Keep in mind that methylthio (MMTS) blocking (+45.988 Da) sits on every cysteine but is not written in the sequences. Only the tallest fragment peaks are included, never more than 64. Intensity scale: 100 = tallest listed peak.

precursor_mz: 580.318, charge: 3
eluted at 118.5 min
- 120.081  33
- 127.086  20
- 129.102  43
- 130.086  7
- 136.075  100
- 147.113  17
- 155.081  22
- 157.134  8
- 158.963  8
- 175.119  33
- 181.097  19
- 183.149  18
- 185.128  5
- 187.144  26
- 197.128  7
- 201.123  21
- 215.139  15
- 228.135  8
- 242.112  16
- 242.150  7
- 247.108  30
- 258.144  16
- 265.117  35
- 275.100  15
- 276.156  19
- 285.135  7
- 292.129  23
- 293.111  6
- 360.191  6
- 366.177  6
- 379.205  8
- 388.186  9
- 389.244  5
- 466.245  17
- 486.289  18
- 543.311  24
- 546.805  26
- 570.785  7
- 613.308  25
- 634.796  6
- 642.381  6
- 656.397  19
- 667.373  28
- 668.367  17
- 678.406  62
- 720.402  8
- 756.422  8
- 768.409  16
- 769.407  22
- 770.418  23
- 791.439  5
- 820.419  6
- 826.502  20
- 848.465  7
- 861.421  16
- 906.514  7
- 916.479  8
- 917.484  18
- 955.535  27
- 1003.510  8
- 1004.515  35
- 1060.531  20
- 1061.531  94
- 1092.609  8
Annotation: 147.113 -> y1 +K, 276.156 -> y2 +E, 389.244 -> y3 +I, 486.289 -> y4 +P, 543.311 -> y5 +G, 656.397 -> y6 +L, 826.502 -> y8 +GL, 955.535 -> y9 +E, 1092.609 -> y10 +H, 546.805 -> y10^2, 667.373 -> y13^2 +AGI, 293.111 -> b2 +EY, 129.102 -> y1-H2O, 130.086 -> y1-NH3, 258.144 -> y2-H2O, 275.100 -> b2-H2O, 388.186 -> b3-H2O, 265.117 -> a2, 242.150 -> internal IAG, 379.205 -> internal AGIH, 136.075 -> Imm-Y
Possible peptides:
* EYIAGIHEGLLGPIEK	0.99
Elemental formula: C80H127N19O24
Intensity explained: 37%
Backbone bonds with an ion: 11 of 15
From protein: Mitochondrial import inner membrane translocase subunit TIM54 (TIM54, P47045)
Protein's organism: Saccharomyces cerevisiae
Measured neutral mass: 1737.932 Da

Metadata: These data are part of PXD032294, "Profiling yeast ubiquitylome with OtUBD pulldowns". The sample is from Saccharomyces cerevisiae. The sample: material: whole cell lysate, affinity pulldown eluate; medium: YPD; time: mid-exponential phase. Digestion: trypsin. The instrument in this experiment was Q Exactive.